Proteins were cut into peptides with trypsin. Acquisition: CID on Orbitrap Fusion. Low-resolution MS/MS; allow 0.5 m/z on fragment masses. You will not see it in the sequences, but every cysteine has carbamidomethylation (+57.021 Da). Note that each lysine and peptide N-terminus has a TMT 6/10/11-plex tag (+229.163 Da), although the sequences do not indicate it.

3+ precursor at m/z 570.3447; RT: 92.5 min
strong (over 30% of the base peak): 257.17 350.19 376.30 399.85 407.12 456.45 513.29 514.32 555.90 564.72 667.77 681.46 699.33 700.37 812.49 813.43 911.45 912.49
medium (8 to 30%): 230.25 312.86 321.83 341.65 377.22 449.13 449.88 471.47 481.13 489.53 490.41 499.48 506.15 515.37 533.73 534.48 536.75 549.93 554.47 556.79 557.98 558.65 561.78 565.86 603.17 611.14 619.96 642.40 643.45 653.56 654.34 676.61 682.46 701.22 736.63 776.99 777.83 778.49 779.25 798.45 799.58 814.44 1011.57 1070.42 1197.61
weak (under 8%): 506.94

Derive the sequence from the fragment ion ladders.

With a charge of 3+, the precursor at m/z 570.3447 amounts to 1708.012 Da as a neutral molecule.

Starting from water plus a proton (19.018), the y series reads from the C-terminus:
y1 376.30: +357.28 = K(+229.16)
y2 513.29: +136.99 = H
y3 642.40: +129.11 = E
y4 699.33: +56.93 = G
y5 798.45: +99.12 = V
Delta (MH+ - last y): 910.57 = a gap, not read here

Reading the b ions from the N-terminus, with a proton (1.007) as the start:
b ion 681.46: +680.45 = a gap, not read here
b ion 812.49: +131.03 = M
b ion 911.45: +98.96 = V

Combined: (680.45 Da)MVVGEHK. These steps give only the mass of each gap.

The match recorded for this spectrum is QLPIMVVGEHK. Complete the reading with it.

680.45 Da is [TMT6plex]-QLPI, whose residues add up to 680.442.
Calculated mass 1708.011 Da; observed 1708.012 Da.

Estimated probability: 99%
Peak annotations:
y1	376.30
y2	513.29
y2²⁺	257.17
y3	642.40
y3²⁺	321.83
y4	699.33
y4²⁺	350.19
y5	798.45
y5²⁺	399.85
y6²⁺	449.13
y9²⁺	619.96
y10²⁺	676.61
b4	681.46
b5	812.49
b5²⁺	407.12
b6	911.45
b6²⁺	456.45
b8²⁺	534.48
b10²⁺	667.77
y7-NH3	1011.57
p-H2O³⁺	564.72
y1 isotope	377.22
y3 isotope	643.45
b4 isotope	682.46
y4 isotope	700.37